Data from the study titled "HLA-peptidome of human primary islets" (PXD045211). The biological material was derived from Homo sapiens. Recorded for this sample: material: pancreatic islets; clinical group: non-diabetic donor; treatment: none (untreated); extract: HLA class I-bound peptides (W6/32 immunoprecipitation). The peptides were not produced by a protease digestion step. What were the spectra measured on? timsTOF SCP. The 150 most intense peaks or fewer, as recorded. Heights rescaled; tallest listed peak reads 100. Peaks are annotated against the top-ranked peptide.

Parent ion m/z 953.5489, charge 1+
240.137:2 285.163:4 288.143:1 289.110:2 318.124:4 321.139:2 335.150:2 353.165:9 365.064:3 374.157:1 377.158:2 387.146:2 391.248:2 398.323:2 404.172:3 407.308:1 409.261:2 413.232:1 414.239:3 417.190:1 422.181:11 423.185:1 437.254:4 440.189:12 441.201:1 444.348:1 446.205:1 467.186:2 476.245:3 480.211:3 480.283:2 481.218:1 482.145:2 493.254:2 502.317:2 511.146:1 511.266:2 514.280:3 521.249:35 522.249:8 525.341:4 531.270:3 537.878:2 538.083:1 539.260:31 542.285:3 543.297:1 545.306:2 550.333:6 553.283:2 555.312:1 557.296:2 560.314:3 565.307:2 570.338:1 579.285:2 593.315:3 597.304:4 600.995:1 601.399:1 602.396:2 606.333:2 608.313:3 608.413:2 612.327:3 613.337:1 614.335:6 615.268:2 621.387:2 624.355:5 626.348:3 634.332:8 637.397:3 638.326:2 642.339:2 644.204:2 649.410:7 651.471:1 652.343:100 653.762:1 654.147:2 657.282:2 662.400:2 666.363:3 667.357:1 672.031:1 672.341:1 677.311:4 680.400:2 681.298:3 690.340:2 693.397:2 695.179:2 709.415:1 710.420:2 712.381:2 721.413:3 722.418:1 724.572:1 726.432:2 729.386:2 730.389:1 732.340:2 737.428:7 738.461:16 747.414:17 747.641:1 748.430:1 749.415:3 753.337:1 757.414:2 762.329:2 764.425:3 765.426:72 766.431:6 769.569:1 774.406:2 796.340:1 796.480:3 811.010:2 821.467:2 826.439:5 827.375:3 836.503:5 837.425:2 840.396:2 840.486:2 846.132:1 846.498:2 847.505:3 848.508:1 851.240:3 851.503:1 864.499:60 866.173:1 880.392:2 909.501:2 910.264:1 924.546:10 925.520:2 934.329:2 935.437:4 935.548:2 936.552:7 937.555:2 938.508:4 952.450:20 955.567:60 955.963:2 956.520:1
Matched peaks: 601.399 y6, 738.461 y7, 353.165 b3, 440.189 b4, 539.260 b5, 652.343 b6, 765.426 b7, 864.499 b8, 422.181 b4-H2O, 521.249 b5-H2O, 634.332 b6-H2O, 747.414 b7-H2O, 846.498 b8-H2O, 511.266 a5, 624.355 a6, 737.428 a7, 836.503 a8, 935.548 prec-H2O, 437.254 internal-HSVL, 423.185 b4-H2O iso1, 522.249 b5-H2O iso1, 748.430 b7-H2O iso1, 766.431 b7 iso1
Potential peptides:
* SQHSVLLVA 99%
Calculated monoisotopic mass: 952.5342 Da; Source protein: Ubiquitin-conjugating enzyme E2 variant 3 (UEVLD, Q8IX04); Residues: 284-292; Species: Homo sapiens; Neutral mass: 952.542 Da